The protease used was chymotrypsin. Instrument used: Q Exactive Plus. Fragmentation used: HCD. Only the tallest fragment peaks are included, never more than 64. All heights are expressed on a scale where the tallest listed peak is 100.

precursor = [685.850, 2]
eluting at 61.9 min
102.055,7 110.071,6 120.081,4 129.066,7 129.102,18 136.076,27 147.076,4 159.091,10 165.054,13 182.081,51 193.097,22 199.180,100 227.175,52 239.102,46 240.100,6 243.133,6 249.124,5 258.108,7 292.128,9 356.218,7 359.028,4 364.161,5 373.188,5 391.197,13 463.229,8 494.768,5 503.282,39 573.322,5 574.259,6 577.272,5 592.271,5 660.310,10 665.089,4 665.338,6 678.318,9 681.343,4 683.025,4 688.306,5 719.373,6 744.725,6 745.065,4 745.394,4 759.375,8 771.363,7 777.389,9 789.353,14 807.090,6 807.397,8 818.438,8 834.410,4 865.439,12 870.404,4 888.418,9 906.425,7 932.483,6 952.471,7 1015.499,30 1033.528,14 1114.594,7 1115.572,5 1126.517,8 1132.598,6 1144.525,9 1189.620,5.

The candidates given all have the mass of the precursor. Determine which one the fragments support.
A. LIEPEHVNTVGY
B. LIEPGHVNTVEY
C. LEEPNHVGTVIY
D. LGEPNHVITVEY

Candidate A. Looking at matched b and y ions, we get 11 for A, 6 for B, 3 for C and 2 for D.

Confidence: secure
Annotated peaks: {"y_1": 182.081, "y_2": 239.102, "y_10": 1144.525, "b_2": 227.175, "b_3": 356.218, "b_6": 719.373, "b_7": 818.438, "b_8": 932.483, "b_9": 1033.528, "b_10": 1132.598, "b_11": 1189.620, "y_10-H2O": 1126.517, "b_10-H2O": 1114.594, "b_10-NH3": 1115.572, "a_2": 199.180, "int IE": 243.133, "int PEH": 364.161, "int PEHV": 463.229, "int PEHVN": 577.272, "int PEHVNT": 678.318, "imm. E": 102.055, "imm. H": 110.071, "imm. Y": 136.076}